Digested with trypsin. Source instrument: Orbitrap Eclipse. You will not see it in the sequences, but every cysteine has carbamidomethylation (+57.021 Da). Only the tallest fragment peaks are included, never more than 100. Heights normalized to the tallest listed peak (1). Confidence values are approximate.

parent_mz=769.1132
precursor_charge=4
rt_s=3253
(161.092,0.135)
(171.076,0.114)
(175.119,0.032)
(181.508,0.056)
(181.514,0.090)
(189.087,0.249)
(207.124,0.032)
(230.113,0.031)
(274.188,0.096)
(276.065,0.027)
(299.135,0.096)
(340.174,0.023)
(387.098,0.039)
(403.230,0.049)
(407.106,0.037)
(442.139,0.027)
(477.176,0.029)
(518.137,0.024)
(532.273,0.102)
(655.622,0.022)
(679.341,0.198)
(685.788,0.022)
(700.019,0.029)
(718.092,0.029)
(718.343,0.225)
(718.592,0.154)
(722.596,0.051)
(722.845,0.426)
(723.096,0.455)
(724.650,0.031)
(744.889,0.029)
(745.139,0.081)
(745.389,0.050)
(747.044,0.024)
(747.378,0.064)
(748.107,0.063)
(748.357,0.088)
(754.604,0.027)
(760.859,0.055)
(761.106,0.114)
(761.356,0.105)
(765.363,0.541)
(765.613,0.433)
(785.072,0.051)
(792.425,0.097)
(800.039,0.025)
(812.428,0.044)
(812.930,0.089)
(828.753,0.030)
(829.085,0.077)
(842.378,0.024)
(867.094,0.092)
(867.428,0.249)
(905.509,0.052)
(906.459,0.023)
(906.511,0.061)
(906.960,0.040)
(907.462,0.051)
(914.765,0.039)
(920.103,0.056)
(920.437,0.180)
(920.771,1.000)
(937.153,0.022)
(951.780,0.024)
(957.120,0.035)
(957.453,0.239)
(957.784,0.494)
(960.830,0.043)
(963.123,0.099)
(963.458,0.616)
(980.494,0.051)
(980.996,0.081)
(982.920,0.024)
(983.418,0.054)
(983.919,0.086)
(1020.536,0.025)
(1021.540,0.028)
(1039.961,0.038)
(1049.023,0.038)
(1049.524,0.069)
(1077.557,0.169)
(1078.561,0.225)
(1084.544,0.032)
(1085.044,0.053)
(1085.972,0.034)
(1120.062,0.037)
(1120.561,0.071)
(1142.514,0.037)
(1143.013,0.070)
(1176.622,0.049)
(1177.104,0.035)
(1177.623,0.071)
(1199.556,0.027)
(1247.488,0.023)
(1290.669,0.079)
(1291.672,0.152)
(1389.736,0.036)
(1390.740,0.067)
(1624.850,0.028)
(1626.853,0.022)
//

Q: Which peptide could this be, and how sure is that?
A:
  STQCDMLAAHFGMPHVNVGDLLFEEVR (almost certain)

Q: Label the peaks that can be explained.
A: b2 at 189.087, y9 M+1 at 1078.561, y5 at 679.341, y9 at 1077.557, a2 at 161.092, b2-H2O at 171.076, y4 at 532.273, y6 at 792.425, b3-H2O at 299.135, y2 at 274.188, y11 at 1290.669, y10 M+1 at 1177.623, y7 at 905.509, y16++ M+2 at 907.462, y3 at 403.230, y10 at 1176.622, y14++ at 812.428, y16++ M+1 at 906.960, y12 at 1389.736, y1 at 175.119, b4 at 477.176, y8 M+1 at 1021.540, y8 at 1020.536, y5++ at 340.174, y16++ at 906.459

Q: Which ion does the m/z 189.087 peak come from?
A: At m/z 189.087 the ion is b2, which denotes the first 2 residues (ST), charge 1+.

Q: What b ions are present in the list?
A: b2 and b4.

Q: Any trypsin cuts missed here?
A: Count: 0.

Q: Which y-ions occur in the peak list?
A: y1, y2, y3, y4, y5, y6, y7, y8, y9, y10, y11, y12, y14 and y16.